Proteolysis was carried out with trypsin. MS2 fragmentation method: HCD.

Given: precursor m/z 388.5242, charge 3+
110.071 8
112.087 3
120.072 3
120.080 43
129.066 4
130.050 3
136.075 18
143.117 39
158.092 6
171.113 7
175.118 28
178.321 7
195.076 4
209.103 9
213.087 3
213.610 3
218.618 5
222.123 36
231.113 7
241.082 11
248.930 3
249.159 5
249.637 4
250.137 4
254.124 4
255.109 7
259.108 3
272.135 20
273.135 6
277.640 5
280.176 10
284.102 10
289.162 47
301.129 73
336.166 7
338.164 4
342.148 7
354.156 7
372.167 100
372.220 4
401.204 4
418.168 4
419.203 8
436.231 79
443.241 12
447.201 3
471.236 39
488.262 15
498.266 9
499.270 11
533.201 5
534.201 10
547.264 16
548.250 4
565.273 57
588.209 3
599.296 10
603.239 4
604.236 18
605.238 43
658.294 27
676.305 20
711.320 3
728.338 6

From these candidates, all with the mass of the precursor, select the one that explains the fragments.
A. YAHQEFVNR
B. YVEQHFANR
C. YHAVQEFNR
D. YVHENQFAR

Option: C; peptide: YHAVQEFNR. Matched b and y ions stand at 3 for A, 2 for B, 10 for C and 1 for D.

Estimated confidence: 0.99
Ions assigned: 372.167 [b3]; 436.231 [y3]; 301.129 [b2]; 565.273 [y4]; 289.162 [y2]; 120.080 [immonium F]; 143.117 [internal AV-CO]; 471.236 [b4]; 175.118 [y1]; 676.305 [y5-NH3]; 272.135 [y2-NH3]; 136.075 [immonium Y]; 547.264 [y4-H2O]; 443.241 [a4]; 599.296 [b5]; 209.103 [internal HA]; 419.203 [y3-NH3]; 110.071 [immonium H]; 354.156 [b3-H2O]; 171.113 [internal AV]; 728.338 [b6]; 273.135 [a2]; 158.092 [y1-NH3]; 218.618 [y3^2]; 548.250 [y4-NH3]; 338.164 [y5-H2O^2]; 112.087 [immonium R-NH3]